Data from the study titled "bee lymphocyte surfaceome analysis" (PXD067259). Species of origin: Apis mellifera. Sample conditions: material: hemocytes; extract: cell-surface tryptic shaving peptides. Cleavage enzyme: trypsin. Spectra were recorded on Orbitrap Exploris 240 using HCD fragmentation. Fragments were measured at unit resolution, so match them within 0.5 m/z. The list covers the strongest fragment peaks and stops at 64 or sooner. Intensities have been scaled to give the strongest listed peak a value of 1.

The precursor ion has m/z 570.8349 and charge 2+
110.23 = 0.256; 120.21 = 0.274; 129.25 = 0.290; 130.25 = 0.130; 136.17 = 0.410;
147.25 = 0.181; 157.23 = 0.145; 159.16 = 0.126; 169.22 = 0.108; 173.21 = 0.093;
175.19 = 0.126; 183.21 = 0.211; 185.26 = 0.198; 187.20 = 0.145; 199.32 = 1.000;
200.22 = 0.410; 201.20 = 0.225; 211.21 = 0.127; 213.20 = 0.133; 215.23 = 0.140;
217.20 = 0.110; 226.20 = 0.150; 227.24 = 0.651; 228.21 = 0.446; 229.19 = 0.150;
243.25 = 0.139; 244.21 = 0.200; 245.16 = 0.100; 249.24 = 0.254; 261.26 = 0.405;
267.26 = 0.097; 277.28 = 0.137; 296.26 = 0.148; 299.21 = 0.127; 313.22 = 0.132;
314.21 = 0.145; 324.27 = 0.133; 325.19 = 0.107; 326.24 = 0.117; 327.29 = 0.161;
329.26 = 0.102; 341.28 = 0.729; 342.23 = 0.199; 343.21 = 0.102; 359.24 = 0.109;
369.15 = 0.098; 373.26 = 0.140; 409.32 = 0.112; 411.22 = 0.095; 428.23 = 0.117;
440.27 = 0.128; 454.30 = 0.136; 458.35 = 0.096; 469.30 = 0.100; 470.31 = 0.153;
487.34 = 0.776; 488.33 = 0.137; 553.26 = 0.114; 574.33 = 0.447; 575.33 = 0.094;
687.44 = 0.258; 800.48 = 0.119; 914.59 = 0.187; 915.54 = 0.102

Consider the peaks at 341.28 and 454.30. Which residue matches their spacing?
Gap 113.02: leucine or isoleucine (L/I), residue mass 113.08.

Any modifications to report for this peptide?
No reportable modification.

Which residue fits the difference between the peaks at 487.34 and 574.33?
The observed gap, 86.99, agrees with the residue mass of serine (S), 87.03.

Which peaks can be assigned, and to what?
147.25  y1
261.26  y2
487.34  y4
574.33  y5
687.44  y6
800.48  y7
914.59  y8
227.24  b2
341.28  b3
454.30  b4
243.25  y2-H2O
244.21  y2-NH3
373.26  y3-NH3
469.30  y4-H2O
470.31  y4-NH3
324.27  b3-NH3
199.32  a2
313.22  a3
488.33  y4 M+1
575.33  y5 M+1
915.54  y8 M+1

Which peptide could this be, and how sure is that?
  LLNLLSPENK | confident

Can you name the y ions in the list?
y1, y2, y4, y5, y6, y7 and y8.

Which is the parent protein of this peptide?
Large ribosomal subunit protein mL39 (LOC113218524, A0A7M7SPD1), residues 114 to 123.

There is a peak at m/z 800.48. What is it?
The signal at m/z 800.48 is annotated y7: the last 7 residues (LLSPENK), charge 1+.